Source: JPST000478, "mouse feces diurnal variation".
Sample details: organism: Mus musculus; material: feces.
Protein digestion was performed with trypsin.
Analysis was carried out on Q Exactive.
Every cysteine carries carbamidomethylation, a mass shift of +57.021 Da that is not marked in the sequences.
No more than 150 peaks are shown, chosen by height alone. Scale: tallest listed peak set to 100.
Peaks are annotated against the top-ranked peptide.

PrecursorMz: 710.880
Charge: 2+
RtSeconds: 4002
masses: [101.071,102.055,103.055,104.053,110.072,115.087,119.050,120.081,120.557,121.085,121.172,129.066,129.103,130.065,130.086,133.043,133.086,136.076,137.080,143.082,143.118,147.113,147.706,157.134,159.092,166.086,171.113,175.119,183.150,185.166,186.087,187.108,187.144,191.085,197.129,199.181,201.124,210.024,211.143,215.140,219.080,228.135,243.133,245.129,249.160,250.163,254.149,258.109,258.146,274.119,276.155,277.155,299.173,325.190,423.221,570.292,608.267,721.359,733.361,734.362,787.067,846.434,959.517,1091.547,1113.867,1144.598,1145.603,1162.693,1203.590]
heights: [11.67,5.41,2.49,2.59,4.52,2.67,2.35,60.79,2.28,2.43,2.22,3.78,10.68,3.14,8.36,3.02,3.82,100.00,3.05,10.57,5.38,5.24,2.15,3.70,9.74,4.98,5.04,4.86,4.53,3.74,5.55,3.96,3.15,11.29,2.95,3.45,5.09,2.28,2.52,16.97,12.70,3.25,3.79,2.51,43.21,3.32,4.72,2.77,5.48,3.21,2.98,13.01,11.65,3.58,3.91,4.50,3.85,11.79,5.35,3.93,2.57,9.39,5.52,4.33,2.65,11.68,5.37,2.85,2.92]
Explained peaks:
y1 +K	147.113
y2 +E	276.155
y3 +F	423.221
y4 +F	570.292
y5 +Y	733.361
y6 +I	846.434
y7 +L	959.517
y9 +GQ	1144.598
b2 +YL	277.155
y1-H2O	129.103
y1-NH3	130.086
y2-H2O	258.146
a2	249.160
int(LG-CO)	143.118
int(LG)	171.113
int(GQ)	186.087
int(LGQ)	299.173
immonium Q	101.071
immonium E	102.055
immonium F	120.081
immonium Y	136.076
immonium F M+1	121.085
immonium Y M+1	137.080
a2 M+1	250.163
y5 M+1	734.362
y9 M+1	1145.603
First choice: YLGQLIYFFEK
Est. probability: 0.99
Calculated monoisotopic mass: 1419.7438 Da; Backbone bonds with an ion: 8 of 10; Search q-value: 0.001; Precursor neutral mass: 1419.745 Da